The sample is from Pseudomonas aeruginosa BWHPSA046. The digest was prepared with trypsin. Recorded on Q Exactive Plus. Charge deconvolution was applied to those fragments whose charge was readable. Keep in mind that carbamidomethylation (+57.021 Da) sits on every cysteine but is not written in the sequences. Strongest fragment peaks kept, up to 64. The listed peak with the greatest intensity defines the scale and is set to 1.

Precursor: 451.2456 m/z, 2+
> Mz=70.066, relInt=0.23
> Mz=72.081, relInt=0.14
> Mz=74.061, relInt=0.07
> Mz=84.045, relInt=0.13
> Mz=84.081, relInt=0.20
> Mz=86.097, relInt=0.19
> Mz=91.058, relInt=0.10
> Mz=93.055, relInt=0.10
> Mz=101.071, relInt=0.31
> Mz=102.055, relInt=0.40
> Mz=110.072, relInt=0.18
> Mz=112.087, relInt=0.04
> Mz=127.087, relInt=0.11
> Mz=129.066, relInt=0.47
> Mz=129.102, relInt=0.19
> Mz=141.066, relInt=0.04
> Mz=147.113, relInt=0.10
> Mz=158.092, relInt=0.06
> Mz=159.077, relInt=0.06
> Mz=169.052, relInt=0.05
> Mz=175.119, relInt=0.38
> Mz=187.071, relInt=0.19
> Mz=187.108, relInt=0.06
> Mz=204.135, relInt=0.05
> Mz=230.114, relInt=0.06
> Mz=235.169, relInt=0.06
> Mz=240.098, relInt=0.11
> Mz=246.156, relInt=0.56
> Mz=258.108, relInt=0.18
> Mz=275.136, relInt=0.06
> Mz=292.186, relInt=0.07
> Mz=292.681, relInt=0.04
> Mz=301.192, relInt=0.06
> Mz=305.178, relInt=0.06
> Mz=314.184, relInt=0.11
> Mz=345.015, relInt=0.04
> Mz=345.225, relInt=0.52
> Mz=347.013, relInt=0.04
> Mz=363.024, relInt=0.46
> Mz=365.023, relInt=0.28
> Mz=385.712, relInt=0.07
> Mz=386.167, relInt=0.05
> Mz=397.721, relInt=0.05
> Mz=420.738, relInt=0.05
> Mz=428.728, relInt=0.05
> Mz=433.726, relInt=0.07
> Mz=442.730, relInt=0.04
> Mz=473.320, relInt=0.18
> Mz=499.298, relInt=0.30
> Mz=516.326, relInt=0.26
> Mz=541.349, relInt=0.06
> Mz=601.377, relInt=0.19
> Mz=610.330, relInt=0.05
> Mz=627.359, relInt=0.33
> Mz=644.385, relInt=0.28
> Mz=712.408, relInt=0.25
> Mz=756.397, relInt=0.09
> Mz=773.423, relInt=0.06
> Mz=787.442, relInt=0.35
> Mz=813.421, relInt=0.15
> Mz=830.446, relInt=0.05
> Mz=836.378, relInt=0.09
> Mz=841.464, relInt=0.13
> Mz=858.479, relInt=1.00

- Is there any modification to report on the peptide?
  Yep: carbamylation on K5.

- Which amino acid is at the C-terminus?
  Arginine, R.

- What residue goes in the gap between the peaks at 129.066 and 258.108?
  Observed difference: 129.042. Matching residue: glutamate (E). Residue mass: 129.043.

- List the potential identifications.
    AGEQK[Carbamyl]VAR (good, 90%)

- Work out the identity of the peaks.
  72.08 = immonium V, 84.05 = immonium E-H2O, 101.07 = a2+, 102.06 = immonium E, 112.09 = immonium R-NH3, 129.07 = b2+, 158.09 = y1-NH3+, 159.08 = internal GE-CO, 175.12 = y1+, 187.07 = internal GE, 230.11 = a3+, 240.10 = b3-H2O+, 246.16 = y2+, 258.11 = b3+, 314.18 = y5-NH3++, 345.23 = y3+, 386.17 = b4+, 442.73 = parent-NH3++, 499.30 = y4-NH3+, 516.33 = y4+, 627.36 = y5-NH3+, 644.39 = y5+, 756.40 = y6-NH3+, 773.42 = y6+, 813.42 = y7-NH3+, 830.45 = y7+

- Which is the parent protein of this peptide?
  Ribonucleoside-diphosphate reductase (ALP65_04499, A0A3M5DRQ5), residues 131 to 138; number of other genes with the same peptide: 5.